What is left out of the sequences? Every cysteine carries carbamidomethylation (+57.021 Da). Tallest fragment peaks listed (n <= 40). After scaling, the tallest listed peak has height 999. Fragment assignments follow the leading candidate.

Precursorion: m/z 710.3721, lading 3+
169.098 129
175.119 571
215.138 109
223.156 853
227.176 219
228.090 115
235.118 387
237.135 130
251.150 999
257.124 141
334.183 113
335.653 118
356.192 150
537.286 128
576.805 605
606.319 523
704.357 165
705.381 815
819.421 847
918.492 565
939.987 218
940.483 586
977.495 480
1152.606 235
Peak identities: 169.098 (internal PA), 175.119 (y1), 223.156 (a2), 235.118 (internal PH), 237.135 (internal HV), 251.150 (b2), 257.124 (internal GAQ), 356.192 (internal GAQV), 537.286 (y4), 576.805 (y10(2+)), 606.319 (b11(2+)), 704.357 (precursor-18(3+)), 705.381 (y6), 819.421 (y7), 918.492 (y8), 939.987 (y17(2+)), 977.495 (b9), 1152.606 (y10)
Call: HLGAQVIEEPHVNPAPQHR
Conf.: 0.90
Monoisotopic mass: 2128.0926 Da
Matched intensity: 86%
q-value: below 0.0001
Organism: Myxococcus xanthus
Order not fixed by the main ion series: H1-L2, G3-E9, P10-H11, P14-A15, P16-H18

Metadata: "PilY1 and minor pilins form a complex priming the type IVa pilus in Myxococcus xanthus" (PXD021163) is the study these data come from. Species of origin: Myxococcus xanthus DK 1622. Recorded for this sample: strain: DK1622 derivative. The digesting enzyme was trypsin. Source instrument: Q Exactive.